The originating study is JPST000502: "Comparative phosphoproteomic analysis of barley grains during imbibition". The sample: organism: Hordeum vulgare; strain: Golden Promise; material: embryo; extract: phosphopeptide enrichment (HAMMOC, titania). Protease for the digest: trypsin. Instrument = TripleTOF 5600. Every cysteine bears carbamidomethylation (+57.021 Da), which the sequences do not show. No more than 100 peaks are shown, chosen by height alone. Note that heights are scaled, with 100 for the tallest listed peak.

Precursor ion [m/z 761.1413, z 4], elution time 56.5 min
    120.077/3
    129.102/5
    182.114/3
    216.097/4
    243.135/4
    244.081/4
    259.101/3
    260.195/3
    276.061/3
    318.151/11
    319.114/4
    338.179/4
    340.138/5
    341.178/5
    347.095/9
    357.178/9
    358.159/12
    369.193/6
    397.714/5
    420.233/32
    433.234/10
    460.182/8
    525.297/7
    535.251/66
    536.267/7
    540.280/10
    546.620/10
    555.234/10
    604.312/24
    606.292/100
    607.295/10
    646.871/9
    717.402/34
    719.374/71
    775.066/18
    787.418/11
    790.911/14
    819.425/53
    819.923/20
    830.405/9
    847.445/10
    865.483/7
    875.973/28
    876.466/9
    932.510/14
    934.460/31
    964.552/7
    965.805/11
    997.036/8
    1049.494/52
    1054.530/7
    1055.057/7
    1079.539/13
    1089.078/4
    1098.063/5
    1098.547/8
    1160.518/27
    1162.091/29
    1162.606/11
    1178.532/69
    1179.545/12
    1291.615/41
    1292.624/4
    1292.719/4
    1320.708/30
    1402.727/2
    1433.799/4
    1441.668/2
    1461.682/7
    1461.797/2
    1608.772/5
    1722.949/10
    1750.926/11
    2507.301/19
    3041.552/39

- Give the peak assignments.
  y1-H2O: 129.102
internal-SQ: 216.097
internal-LE: 243.135
y2: 260.195
internal-LM(ox)G: 318.151
b6++: 341.178
internal-DQL: 357.178
internal-LED: 358.159
b7++: 397.714
y3: 420.233
b8++: 433.234
y4: 535.251
b10++: 540.280
b15+++: 546.620
b11++: 604.312
y5: 606.292
y5 13C: 607.295
b13++: 717.402
y6: 719.374
b21+++: 775.066
b14++: 790.911
b15++: 819.425
b15++ 13C: 819.923
y7-NH3: 830.405
y7: 847.445
b16++: 875.973
b16++ 13C: 876.466
b17++: 932.510
y8: 934.460
b9: 964.552
b26+++: 965.805
b18++: 997.036
y9: 1049.494
b19++: 1054.530
b10: 1079.539
b20++: 1098.063
y10-H2O: 1160.518
b21++: 1162.091
y10: 1178.532
y10 13C: 1179.545
y11: 1291.615
y11 13C: 1292.624
b12: 1320.708
b13: 1433.799
y14: 1608.772
b16: 1750.926
b23: 2507.301
precursor: 3041.552

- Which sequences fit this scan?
  KRGDSHLAVDQLLM(ox)GLLEDSQIADCLK [99%]